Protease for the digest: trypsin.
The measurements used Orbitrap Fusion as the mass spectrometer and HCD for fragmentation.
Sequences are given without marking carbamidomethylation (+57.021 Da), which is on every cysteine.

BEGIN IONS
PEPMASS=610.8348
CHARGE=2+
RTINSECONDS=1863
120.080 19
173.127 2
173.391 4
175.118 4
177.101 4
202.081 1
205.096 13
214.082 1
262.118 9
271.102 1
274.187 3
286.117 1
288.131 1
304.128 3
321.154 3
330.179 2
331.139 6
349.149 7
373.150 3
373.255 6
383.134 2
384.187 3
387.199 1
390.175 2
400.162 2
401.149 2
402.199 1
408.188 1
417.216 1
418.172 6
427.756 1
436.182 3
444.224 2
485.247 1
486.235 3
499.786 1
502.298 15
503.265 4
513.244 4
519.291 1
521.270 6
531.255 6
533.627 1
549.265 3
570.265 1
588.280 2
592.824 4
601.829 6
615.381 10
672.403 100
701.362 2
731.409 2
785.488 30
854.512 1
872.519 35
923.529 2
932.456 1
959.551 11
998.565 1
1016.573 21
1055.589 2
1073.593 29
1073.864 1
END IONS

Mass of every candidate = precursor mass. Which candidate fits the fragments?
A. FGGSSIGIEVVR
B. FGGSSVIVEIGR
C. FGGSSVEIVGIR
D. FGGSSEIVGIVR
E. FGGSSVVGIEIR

Candidate A.

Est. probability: 0.99
Labelled peaks: 120.080 F immonium | 175.118 y1 | 177.101 a2 | 202.081 GGS internal | 205.096 b2 | 262.118 b3 | 274.187 y2 | 321.154 a4 | 331.139 b4-18 | 349.149 b4 | 373.255 y3 | 408.188 a5 | 418.172 b5-18 | 427.756 y8-18^2 | 436.182 b5 | 499.786 y10-18^2 | 502.298 y4 | 521.270 a6 | 531.255 b6-18 | 549.265 b6 | 588.280 b7-18 | 601.829 precursor-18^2 | 615.381 y5 | 672.403 y6 | 701.362 b8-18 | 785.488 y7 | 854.512 y8-18 | 872.519 y8 | 959.551 y9 | 998.565 y10-18 | 1016.573 y10 | 1055.589 y11-18 | 1073.593 y11